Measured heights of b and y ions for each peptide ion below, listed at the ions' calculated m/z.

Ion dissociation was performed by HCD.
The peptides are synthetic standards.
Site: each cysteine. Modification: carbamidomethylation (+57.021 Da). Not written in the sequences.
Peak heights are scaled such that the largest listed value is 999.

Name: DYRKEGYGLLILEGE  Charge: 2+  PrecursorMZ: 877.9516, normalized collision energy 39
<148.0604, 539> (y(1))
<205.0819, 539> (y(2))
<279.0975, 120> (b(2))
<334.1245, 110> (y(3))
<435.1987, 340> (b(3))
<447.2086, 80> (y(4))
<456.7141, 90> (b(7)++)
<485.2249, 160> (b(8)++)
<541.7669, 999> (b(9)++)
<560.2926, 40> (y(5))
<563.2936, 220> (b(4))
<598.3090, 639> (b(10)++)
<654.8510, 120> (b(11)++)
<692.3362, 340> (b(5))
<749.3577, 210> (b(6))
<804.4250, 130> (b(14)++)
<912.4210, 180> (b(7))
<969.4424, 410> (b(8))
<1082.5265, 799> (b(9))
<1195.6106, 669> (b(10))
<1308.6947, 210> (b(11))

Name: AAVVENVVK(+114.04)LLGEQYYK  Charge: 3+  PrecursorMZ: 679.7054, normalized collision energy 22
<143.0815, 190> (b(2))
<147.1128, 140> (y(1))
<242.1499, 320> (b(3))
<310.1761, 70> (y(2))
<341.2183, 120> (b(4))
<450.7267, 50> (y(7)++)
<473.2395, 50> (y(3))
<512.7929, 90> (b(9)++)
<569.3350, 120> (b(10)++)
<584.3038, 50> (b(6))
<601.2980, 50> (y(4))
<625.8770, 90> (b(11)++)
<628.3377, 130> (y(9)++)
<677.8719, 110> (y(10)++)
<683.3723, 140> (b(7))
<727.4061, 50> (y(11)++)
<730.3406, 70> (y(5))
<782.4407, 150> (b(8))
<784.4276, 200> (y(12)++)
<787.3621, 879> (y(6))
<848.9489, 509> (y(13)++)
<898.4831, 999> (y(14)++)
<900.4462, 220> (y(7))
<948.0173, 490> (y(15)++)
<983.5358, 70> (y(16)++)
<1013.5302, 90> (y(8))
<1024.5786, 80> (b(9))
<1137.6626, 110> (b(10))
<1255.6681, 50> (y(9))

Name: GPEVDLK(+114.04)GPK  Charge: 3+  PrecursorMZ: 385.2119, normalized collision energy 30
<147.1128, 100> (y(1))
<155.0815, 430> (b(2))
<244.1656, 240> (y(2))
<284.1241, 330> (b(3))
<301.1870, 999> (y(3))
<383.1925, 70> (b(4))
<498.2195, 110> (b(5))
<543.3250, 250> (y(4))
<548.8035, 20> (y(9)++)
<611.3035, 50> (b(6))
<656.4090, 80> (y(5))
<771.4359, 210> (y(6))
<870.5043, 20> (y(7))

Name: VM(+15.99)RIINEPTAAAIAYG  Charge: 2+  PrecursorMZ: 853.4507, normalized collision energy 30
<239.1026, 320> (y(2))
<310.1397, 110> (y(3))
<403.2122, 50> (b(3))
<423.2238, 40> (y(4))
<485.2629, 50> (b(8)++)
<516.2963, 60> (b(4))
<535.7868, 210> (b(9)++)
<571.3054, 539> (b(10)++)
<606.8239, 999> (b(11)++)
<629.3803, 160> (b(5))
<642.3425, 689> (b(12)++)
<698.8845, 40> (b(13)++)
<734.4030, 70> (b(14)++)
<743.4233, 100> (b(6))
<803.9165, 280> (y(15)++)
<872.4658, 290> (b(7))
<1070.5663, 40> (b(9))
<1141.6034, 50> (b(10))
<1212.6405, 80> (b(11))
<1283.6776, 380> (b(12))
<1396.7617, 60> (b(13))
<1467.7988, 60> (b(14))